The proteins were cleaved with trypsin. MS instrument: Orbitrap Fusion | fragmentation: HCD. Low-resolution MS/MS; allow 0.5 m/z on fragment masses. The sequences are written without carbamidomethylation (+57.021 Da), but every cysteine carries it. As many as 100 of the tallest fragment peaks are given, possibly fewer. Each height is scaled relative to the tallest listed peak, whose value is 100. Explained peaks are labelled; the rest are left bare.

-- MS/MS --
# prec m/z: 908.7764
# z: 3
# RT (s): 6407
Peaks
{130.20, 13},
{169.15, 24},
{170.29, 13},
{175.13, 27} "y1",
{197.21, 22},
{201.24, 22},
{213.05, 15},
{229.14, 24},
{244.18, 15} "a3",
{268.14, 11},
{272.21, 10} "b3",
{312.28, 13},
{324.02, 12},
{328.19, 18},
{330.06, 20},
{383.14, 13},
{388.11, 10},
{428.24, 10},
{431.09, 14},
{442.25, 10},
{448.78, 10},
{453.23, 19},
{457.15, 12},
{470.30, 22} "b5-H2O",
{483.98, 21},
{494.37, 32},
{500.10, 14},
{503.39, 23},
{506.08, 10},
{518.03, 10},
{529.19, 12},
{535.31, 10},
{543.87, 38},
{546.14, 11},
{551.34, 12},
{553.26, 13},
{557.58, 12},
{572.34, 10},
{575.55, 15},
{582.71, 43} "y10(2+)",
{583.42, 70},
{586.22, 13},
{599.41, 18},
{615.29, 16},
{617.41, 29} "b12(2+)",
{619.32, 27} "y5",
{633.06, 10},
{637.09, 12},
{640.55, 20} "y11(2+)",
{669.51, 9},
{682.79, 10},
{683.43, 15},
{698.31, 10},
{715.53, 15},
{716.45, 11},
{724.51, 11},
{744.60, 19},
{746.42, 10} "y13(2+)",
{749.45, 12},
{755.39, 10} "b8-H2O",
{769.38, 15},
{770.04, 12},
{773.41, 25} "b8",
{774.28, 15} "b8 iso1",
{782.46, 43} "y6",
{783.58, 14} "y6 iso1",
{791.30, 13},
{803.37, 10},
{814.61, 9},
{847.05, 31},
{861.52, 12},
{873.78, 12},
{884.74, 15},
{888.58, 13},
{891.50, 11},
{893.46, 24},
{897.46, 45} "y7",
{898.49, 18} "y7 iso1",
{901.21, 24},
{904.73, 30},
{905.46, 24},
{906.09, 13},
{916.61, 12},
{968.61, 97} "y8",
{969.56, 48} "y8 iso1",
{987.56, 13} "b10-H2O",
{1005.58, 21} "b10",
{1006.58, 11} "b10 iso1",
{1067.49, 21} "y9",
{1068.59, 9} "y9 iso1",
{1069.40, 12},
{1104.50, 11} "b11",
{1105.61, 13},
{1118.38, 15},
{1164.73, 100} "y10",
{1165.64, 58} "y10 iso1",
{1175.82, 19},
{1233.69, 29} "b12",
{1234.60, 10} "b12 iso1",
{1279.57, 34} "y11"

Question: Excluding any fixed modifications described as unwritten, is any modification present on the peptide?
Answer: Nope.

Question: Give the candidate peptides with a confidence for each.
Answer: IGTSEIDGMTVEVIDPVADYAELMR (prob. 0.99)

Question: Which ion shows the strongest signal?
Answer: m/z 1164.73, ion y10, the last 10 residues (PVADYAELMR), charge 1+.